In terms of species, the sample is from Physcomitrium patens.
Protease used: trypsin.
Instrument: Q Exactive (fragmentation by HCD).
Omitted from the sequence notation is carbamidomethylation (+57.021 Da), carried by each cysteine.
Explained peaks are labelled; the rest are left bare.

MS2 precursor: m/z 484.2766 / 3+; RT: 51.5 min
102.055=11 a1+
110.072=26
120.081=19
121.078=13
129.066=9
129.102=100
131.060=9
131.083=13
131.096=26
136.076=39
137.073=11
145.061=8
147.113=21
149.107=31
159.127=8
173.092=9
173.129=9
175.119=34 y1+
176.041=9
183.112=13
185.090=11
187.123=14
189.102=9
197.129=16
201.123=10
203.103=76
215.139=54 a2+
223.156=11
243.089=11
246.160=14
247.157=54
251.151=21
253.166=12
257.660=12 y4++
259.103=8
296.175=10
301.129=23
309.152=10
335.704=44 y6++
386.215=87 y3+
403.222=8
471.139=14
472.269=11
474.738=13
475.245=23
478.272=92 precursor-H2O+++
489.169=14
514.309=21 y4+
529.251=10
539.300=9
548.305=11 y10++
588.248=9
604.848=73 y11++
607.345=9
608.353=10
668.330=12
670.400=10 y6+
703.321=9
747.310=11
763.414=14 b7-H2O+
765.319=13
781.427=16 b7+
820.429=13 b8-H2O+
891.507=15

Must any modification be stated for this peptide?
Yes. On the peptide: deamidation on N7.

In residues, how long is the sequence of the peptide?
Peptide length = 13 residues.

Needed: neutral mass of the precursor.
First m/z − 1.00728, then × 3: 1449.808 Da.

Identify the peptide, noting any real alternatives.
1) EIIRPGN(+0.98)GVKPNR | confident, 98%